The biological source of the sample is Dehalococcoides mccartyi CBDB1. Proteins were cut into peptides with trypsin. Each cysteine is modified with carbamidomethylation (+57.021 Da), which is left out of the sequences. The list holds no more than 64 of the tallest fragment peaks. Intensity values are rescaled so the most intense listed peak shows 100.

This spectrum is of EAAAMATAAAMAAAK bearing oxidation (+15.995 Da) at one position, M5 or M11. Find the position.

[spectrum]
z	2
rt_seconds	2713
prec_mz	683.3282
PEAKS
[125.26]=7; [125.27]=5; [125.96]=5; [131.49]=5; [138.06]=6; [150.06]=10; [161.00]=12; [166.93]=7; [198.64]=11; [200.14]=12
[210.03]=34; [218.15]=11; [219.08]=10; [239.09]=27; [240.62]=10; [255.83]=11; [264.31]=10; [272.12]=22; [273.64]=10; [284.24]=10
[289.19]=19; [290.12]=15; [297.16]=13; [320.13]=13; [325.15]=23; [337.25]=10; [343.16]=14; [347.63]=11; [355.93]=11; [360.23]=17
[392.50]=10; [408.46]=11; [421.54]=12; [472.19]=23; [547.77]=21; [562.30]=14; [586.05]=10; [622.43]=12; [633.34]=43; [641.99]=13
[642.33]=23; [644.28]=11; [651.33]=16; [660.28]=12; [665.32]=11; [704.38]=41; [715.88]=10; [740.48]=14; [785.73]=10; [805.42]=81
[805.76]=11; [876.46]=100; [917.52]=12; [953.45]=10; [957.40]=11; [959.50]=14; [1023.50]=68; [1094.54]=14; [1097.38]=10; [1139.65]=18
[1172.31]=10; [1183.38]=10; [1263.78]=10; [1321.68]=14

The ions y_7 at 633.34, y_9 at 805.42 and y_10 at 876.46 fit M5 and not M11. M5 is the modified position, so the peptide reads EAAAM[+15.9949]ATAAAMAAAK.

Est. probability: 99%
Peak labels: 200.14 y_2-H2O; 218.15 y_2; 219.08 int(AM[+15.9949]); 272.12 b_3; 289.19 y_3; 290.12 int(AAM[+15.9949]); 320.13 int(M[+15.9949]AT); 325.15 b_4-H2O; 343.16 b_4; 360.23 y_4; 472.19 b_5-H2O; 547.77 y_12++; 562.30 y_6; 633.34 y_7; 644.28 b_7-H2O; 651.33 precursor-CH4SO++; 704.38 y_8; 805.42 y_9; 876.46 y_10; 959.50 y_11-CH4SO; 1023.50 y_11; 1094.54 y_12